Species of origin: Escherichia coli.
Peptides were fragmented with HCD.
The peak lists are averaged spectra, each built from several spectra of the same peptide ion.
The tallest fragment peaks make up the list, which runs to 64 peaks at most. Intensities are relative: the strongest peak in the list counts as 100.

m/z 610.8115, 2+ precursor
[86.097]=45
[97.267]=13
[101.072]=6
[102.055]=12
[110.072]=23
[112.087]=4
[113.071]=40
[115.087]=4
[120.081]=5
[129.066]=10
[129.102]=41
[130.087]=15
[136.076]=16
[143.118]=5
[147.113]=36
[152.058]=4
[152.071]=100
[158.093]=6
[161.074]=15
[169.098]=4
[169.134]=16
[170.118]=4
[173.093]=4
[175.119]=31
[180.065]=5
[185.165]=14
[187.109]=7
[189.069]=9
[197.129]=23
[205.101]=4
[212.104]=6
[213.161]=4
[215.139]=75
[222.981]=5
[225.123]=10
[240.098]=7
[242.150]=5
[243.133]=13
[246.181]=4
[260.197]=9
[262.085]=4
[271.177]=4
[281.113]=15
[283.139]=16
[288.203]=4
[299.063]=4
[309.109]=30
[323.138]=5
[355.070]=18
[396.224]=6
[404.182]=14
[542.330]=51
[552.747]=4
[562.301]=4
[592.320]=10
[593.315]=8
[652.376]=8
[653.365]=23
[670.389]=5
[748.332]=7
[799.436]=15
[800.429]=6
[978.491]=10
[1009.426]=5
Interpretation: EIY(ox)EQPNAIK, probability 99%
Mods: oxidation on Y3; Chemical formula: C54H85N13O19; Monoisotopic mass: 1219.6085 Da; Intensity explained: 45%; From protein: Glutamine--fructose-6-phosphate aminotransferase [isomerizing] (glmS, P17169); Location: 256-265; Order not fixed by the main ion series: E1-I2, P6-A8
Labelled peaks: 86.10 is L/I immonium, 101.07 is Q immonium, 102.06 is a(1), 129.10 is y(1)-H2O, 130.09 is y(1)-NH3, 136.08 is Y immonium, 147.11 is y(1), 215.14 is a(2), 225.12 is b(2)-H2O, 243.13 is b(2), 260.20 is y(2), 283.14 is internal PNA, 396.22 is internal PNAI, 404.18 is b(3)-H2O, 542.33 is y(5), 653.37 is y(6)-NH3, 670.39 is y(6), 799.44 is y(7), 800.43 is y(7) 13C, 978.49 is y(8)